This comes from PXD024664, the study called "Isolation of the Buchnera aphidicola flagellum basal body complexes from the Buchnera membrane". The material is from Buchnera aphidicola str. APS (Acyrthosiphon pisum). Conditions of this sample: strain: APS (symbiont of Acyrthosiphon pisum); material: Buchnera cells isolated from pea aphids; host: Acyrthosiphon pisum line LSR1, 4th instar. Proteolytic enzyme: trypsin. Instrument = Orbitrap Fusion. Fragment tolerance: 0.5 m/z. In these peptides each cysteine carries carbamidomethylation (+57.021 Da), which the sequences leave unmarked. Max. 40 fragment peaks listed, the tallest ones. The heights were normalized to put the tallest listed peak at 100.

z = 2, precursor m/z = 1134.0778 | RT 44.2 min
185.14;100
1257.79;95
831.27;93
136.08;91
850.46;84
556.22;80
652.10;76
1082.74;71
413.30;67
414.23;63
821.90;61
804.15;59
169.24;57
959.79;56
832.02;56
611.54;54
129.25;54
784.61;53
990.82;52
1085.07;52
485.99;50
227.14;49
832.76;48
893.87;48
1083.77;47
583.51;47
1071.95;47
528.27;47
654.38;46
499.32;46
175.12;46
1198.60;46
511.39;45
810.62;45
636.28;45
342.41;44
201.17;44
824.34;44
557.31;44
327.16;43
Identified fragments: 959.79 y10, 1257.79 y14, 129.25 y1-H2O
Sequence: DVNPDEAVAVGAAVQGGVLSGDVK (uncertain, 60%)
Measured neutral mass: 2266.141 Da